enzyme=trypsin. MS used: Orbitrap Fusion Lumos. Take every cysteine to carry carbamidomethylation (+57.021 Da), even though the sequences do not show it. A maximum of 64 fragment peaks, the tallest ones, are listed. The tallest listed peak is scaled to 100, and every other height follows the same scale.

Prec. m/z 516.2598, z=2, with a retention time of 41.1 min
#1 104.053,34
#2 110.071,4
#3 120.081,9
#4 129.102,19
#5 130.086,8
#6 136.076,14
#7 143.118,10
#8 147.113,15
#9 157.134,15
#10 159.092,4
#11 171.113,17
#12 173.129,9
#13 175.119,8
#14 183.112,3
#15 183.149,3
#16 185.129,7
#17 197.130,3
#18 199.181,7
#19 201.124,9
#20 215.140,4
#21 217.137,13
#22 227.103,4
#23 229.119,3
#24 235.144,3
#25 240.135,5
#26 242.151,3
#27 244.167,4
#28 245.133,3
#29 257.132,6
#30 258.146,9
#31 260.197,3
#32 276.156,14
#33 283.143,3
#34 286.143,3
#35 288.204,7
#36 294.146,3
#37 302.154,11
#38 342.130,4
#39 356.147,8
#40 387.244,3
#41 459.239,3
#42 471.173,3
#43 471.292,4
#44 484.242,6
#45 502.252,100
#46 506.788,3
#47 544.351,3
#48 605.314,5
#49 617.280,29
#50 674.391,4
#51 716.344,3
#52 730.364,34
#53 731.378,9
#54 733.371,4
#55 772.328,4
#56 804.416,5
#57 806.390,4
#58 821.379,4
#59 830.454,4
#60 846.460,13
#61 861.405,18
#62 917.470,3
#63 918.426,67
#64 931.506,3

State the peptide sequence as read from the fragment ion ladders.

The precursor sits at m/z 516.2598 with charge 2+, so the neutral mass is 1030.505 Da.

y ions, from the C-terminus, starting at water plus a proton (19.018):
y1 147.113: +128.095 = K
y2 276.156: +129.043 = E
y4 502.252: +226.096 = a gap that fits E + P (order open)
y5 617.280: +115.028 = D
y6 730.364: +113.084 = L/I
y7 861.405: +131.041 = M
y8 918.426: +57.021 = G
End of the y ladder to MH+: 113.09 = L/I

Start at 1.007 (a proton) and follow the b series from the N-terminus:
b2 171.113: +170.106 = a gap that fits A + V, or G + L/I (order open)
b3 302.154: +131.041 = M

Partial sequence: LGMLD(226.096 Da)EK. Each L may be isoleucine.

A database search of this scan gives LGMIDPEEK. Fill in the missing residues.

- PE: calculated 226.095, observed 226.096
Its calculated mass is 1030.500 Da, and the precursor gives 1030.505.

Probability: 0.99
Identified fragments:
104.053,imm. M
129.102,y1-H2O
130.086,y1-NH3
143.118,a2
147.113,y1
171.113,b2
201.124,internal ID-CO
217.137,internal MI-CO
227.103,internal PE
229.119,internal ID
245.133,internal MI
258.146,y2-H2O
276.156,y2
302.154,b3
342.130,internal DPE
356.147,internal PEE
471.173,internal DPEE
484.242,y4-H2O
502.252,y4
617.280,y5
730.364,y6
861.405,y7
918.426,y8